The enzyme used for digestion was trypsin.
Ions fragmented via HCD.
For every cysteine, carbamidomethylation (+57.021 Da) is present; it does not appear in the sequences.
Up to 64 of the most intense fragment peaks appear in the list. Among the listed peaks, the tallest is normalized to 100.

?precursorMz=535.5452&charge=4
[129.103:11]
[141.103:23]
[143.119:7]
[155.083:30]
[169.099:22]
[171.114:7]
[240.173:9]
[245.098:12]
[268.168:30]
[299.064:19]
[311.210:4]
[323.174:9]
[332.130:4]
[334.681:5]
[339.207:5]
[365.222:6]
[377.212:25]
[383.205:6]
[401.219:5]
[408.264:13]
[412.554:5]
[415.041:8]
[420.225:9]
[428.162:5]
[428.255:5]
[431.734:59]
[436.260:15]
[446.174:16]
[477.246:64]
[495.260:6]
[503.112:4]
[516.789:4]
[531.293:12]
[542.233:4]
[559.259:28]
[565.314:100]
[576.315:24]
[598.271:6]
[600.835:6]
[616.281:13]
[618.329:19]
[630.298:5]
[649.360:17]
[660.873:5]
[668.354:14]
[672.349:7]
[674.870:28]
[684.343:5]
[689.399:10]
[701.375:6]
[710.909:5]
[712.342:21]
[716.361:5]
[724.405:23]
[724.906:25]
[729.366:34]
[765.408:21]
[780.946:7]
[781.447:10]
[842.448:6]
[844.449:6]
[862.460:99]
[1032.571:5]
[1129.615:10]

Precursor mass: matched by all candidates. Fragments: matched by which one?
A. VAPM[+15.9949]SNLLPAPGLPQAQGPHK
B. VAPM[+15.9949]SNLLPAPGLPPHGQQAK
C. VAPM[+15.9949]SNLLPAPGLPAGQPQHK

B. Totals of matched b and y ions: 16 for A, 19 for B and 16 for C.

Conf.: almost certain, 99%
Assignments: y5 at 531.293, y6 at 668.354, y6^2+ at 334.681, y7 at 765.408, y7^2+ at 383.205, y8 at 862.460, y8^2+ at 431.734, y10 at 1032.571, y10^2+ at 516.789, y11 at 1129.615, y11^2+ at 565.314, y11^3+ at 377.212, y12^2+ at 600.835, y13^2+ at 649.360, b2 at 171.114, b3 at 268.168, b6 at 616.281, b7 at 729.366, b8 at 842.448, y1-H2O at 129.103, b6-H2O at 598.271, b7-NH3 at 712.342, a2 at 143.119, a3 at 240.173, a7 at 701.375, int AP-CO at 141.103, int PG at 155.083, int AP at 169.099, int PM[+15.9949] at 245.098, int PAPG at 323.174, int PM[+15.9949]S at 332.130, int APGL at 339.207, int PGLP at 365.222, int SNLL at 428.255, int PAPGL at 436.260, int PM[+15.9949]SN at 446.174, int PM[+15.9949]SNL at 559.259, int PM[+15.9949]SNLL at 672.349